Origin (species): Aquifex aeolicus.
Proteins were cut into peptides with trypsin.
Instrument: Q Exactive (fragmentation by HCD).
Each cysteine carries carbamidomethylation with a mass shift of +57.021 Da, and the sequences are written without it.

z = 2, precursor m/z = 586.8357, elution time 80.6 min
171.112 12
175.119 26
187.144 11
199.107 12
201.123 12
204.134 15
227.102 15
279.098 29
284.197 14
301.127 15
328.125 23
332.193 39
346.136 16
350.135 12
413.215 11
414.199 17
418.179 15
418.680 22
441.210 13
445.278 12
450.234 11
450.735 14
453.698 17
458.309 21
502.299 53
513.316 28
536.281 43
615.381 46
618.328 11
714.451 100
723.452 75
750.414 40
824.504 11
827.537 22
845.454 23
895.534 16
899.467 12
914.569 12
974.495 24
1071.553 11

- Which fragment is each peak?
  714.451 (y8) | 502.299 (y6) | 615.381 (y7) | 332.193 (y4) | 328.125 (b4-H2O) | 827.537 (y9) | 346.136 (b4) | 204.134 (y2) | 284.197 (IGI internal) | 441.210 (b5-H2O) | 914.569 (y10) | 445.278 (y5)

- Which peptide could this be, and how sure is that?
  GSNSIVIGIGAGK (99%)

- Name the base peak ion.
  m/z 714.451 = y8; the last 8 residues (VIGIGAGK), charge 1+.

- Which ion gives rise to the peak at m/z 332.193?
  m/z 332.193 is due to y4, that is, the last 4 residues (GAGK), charge 1+.

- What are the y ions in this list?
  y2, y4, y5, y6, y7, y8, y9 and y10.

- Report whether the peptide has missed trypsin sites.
  None.